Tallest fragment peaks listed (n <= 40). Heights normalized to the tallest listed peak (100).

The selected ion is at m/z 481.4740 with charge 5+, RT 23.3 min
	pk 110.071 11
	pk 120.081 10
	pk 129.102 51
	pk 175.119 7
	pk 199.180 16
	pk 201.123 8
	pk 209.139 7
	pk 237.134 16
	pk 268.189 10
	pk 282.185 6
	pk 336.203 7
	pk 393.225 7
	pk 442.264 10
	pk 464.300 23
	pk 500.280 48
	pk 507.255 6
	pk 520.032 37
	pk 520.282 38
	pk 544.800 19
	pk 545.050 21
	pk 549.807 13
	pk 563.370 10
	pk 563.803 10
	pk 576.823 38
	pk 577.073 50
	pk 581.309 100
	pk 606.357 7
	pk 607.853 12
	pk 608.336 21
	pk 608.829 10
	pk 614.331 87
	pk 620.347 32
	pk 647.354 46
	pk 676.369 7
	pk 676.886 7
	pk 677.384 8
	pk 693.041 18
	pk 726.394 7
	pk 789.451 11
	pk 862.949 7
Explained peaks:
imm(H)	110.071
y1	175.119
internal VH-28	209.139
internal VH	237.134
b5(2+)	282.185
internal VHV	336.203
internal HVVG	393.225
b4	464.300
y13(3+)	500.280
b5	563.370
y16(3+)	581.309
y17(3+)	614.331
y18(3+)	647.354
y19(3+)	693.041
y6-17	726.394
y16-17(2+)	862.949
Best match: VKVHVVGADGTGRDRIPAWITR
P(correct): 0.90
Formula: C106H175N35O29
Protein match: 1,4-alpha-glucan branching enzyme (Amuc_1751, B2UML3)
Protein positions: 116-137
Taxon: Akkermansia muciniphila
Measured neutral mass: 2402.334 Da
Residues whose order the peaks leave open: V1-V3, G7-D9, G10-T21

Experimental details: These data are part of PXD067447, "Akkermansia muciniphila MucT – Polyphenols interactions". Derived from Akkermansia muciniphila ATCC BAA-835. Proteolytic enzyme: trypsin. How were the spectra acquired? On Orbitrap Exploris 480, using HCD.